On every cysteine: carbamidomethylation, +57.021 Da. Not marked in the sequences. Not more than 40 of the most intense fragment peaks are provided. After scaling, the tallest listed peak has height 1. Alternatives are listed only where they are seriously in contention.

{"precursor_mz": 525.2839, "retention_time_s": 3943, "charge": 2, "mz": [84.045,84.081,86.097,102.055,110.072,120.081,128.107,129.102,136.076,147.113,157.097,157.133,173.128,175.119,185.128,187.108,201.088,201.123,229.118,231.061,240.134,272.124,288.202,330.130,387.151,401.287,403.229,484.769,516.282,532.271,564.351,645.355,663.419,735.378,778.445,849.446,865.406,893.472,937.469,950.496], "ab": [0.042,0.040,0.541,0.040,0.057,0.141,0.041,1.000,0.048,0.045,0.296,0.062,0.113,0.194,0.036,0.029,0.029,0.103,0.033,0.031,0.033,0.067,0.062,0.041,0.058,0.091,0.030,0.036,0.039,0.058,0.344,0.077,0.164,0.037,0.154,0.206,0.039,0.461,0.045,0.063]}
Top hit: GVDDVYLLR 0.99
Modified residues: none
Elemental formula: C47H76N12O15
Theoretical neutral mass: 1048.5553 Da
Mass error: -2.0 ppm
Explained intensity: 71%
Backbone bonds with an ion: 7 of 8
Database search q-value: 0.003
Residues whose order the peaks leave open: G1-V2
Peak assignments: 86.097: immonium L/I | 129.102: a2 | 136.076: immonium Y | 157.097: b2 | 175.119: y1 | 231.061: DD internal | 272.124: b3 | 288.202: y2 | 330.130: VDD internal | 387.151: b4 | 401.287: y3 | 516.282: precursor-H2O 2+ | 564.351: y4 | 663.419: y5 | 778.445: y6 | 893.472: y7

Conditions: Sample species: Methylocystis hydrogenophila. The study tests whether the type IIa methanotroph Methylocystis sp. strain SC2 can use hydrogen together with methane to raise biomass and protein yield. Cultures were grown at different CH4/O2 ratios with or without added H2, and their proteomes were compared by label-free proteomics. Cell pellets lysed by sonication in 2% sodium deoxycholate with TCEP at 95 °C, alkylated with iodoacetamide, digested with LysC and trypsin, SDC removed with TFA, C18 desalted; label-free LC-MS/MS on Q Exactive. Protease for the digest: trypsin. The instrument was Q Exactive.